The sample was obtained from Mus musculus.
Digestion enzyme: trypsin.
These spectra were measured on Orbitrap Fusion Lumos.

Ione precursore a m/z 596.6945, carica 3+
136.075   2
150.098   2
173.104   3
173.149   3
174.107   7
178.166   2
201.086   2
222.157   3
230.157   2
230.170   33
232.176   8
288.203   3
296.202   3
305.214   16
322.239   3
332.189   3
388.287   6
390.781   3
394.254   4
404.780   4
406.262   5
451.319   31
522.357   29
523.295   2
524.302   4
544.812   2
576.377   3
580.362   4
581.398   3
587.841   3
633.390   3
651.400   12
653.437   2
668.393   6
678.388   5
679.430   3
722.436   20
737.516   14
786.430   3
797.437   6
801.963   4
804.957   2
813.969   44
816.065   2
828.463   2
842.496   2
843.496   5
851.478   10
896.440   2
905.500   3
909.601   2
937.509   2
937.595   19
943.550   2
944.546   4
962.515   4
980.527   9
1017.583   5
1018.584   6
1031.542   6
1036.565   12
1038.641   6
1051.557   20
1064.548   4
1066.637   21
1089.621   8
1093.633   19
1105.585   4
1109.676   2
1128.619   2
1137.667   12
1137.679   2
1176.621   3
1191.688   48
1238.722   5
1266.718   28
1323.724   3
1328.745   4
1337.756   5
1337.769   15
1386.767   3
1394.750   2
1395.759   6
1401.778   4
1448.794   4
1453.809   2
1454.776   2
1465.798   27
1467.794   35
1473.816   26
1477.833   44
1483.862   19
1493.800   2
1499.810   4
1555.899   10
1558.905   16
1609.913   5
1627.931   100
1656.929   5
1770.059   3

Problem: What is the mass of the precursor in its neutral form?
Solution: Using (m/z − 1.00728) × 3, the mass is 1787.062 Da.

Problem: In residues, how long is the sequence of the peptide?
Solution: Residue count: 8.

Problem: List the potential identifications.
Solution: [+304.2071]-K[+304.2071]AEEAEAK[+304.2071] (very strong, 99%)

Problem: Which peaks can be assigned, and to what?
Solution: 451.319 [y1], 522.357 [y2], 651.400 [y3], 722.436 [y4], 851.478 [y5], 980.527 [y6], 1051.557 [y7], 737.516 [b1], 404.780 [b2++], 937.595 [b3], 1066.637 [b4], 1137.679 [b5], 1266.718 [b6], 1337.756 [b7], 633.390 [y3-H2O], 962.515 [y6-H2O], 909.601 [a3], 1038.641 [a4], 1109.676 [a5], 1238.722 [a6], 305.214 [tag ion]